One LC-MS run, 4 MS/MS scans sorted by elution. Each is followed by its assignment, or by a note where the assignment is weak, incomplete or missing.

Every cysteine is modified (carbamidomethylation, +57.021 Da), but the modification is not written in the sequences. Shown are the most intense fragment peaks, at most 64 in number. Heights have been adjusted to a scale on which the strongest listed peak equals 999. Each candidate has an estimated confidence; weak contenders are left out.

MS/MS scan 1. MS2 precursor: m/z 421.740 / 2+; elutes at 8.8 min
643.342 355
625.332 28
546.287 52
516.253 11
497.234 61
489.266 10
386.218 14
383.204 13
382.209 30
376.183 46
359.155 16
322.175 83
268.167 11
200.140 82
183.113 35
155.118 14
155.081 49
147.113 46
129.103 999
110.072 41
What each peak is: 147.113 (y1+) | 376.183 (y3+) | 489.266 (y4+) | 546.287 (y5+) | 643.342 (y6+) | 322.175 (y6++) | 386.218 (y7++) | 200.140 (b2+) | 129.103 (y1-H2O+) | 359.155 (y3-NH3+) | 625.332 (y6-H2O+) | 183.113 (b2-NH3+) | 268.167 (PGL internal) | 382.209 (PGLN internal) | 497.234 (PGLND internal)
Top hit: AKPGLNDK (prob. 98%)

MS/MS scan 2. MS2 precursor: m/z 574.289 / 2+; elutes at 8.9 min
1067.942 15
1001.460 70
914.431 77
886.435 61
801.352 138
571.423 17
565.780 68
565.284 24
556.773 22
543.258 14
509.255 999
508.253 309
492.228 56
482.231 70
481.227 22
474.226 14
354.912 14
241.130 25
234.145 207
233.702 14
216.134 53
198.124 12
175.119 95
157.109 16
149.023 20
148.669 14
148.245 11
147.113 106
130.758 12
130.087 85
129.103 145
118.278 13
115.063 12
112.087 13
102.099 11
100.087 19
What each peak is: 147.113 (y1+) | 234.145 (y2+) | 543.258 (b4+) | 801.352 (b8+) | 914.431 (b9+) | 1001.460 (b10+) | 129.103 (y1-H2O+) | 130.087 (y1-NH3+) | 216.134 (y2-H2O+) | 492.228 (b10-H2O++) | 886.435 (a9+) | 565.284 (precursor-H2O++) | 565.780 (precursor-NH3++) | 112.087 (immonium R-NH3)
Top hit: RQEEGGSGLSK (prob. 85%)

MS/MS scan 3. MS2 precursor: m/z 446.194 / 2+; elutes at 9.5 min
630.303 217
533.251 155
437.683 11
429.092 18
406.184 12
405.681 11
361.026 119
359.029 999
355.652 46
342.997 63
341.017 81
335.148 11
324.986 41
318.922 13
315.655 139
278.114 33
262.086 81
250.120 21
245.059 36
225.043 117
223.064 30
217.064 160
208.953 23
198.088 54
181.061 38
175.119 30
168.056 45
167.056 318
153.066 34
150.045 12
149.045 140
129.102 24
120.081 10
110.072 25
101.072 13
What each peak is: 175.119 (y1+) | 335.148 (y2+) | 533.251 (y4+) | 630.303 (y5+) | 315.655 (y5++) | 262.086 (b2+) | 198.088 (b2-CH4SO+) | 245.059 (b2-NH3+) | 437.683 (precursor-NH3++)
Top hit: M(ox)NPPTCR (prob. 65%)

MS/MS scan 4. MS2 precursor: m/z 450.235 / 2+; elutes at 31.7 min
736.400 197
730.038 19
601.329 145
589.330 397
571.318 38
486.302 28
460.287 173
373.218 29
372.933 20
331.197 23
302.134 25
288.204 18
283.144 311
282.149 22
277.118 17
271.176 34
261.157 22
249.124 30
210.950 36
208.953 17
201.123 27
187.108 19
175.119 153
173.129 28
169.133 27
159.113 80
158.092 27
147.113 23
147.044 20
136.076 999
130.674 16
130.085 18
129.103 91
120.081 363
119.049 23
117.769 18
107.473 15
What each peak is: 175.119 (y1+) | 288.204 (y2+) | 460.287 (y4+) | 589.330 (y5+) | 736.400 (y6+) | 158.092 (y1-NH3+) | 271.176 (y2-NH3+) | 571.318 (y5-H2O+) | 283.144 (a2+) | 249.124 (FE-CO internal) | 277.118 (FE internal) | 302.134 (ETA internal) | 120.081 (immonium F) | 136.076 (immonium Y)
Top hit: YFETALR (prob. 90%)

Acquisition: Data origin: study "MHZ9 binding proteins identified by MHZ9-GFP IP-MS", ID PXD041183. The sample analysed here came from Oryza sativa. The study identifies proteins that bind the rice protein MHZ9 by immunoprecipitation and mass spectrometry. Ethylene-treated etiolated seedlings expressing GFP-MHZ9 were to be compared with wild-type seedlings as negative control. Seedlings treated with ethylene, proteins extracted in NP-40 IP buffer, GFP-Trap bead immunoprecipitation, elution in SDS loading buffer; LC-MS/MS on a Q Exactive. Conditions of this sample: material: etiolated seedlings; treatment: ethylene; dose: 10 μL/L; time: 8 h ethylene, 2-day-old seedlings; extract: GFP-Trap immunoprecipitation. The protease here was trypsin. Instrument of acquisition: Q Exactive.